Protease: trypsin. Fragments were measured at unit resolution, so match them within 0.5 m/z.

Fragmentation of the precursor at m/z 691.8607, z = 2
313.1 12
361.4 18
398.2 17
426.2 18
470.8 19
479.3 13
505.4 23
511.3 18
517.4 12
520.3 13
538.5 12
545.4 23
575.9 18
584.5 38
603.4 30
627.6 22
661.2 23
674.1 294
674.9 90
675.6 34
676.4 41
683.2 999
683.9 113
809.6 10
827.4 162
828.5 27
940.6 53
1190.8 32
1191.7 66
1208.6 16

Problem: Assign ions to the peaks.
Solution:
603.4,y5
827.4,y7
940.6,y8
584.5,y10²⁺
426.2,b4-NH3
676.4,b6-NH3
1190.8,b11-H2O
1191.7,b11-NH3
683.2,p-H2O²⁺
828.5,y7 13C

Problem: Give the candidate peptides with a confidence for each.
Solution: QSNLIHSNKADR
Reliability: firm

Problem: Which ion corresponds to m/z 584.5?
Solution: Identity of m/z 584.5: y10²⁺ - the last 10 residues (NLIHSNKADR), charge 2+.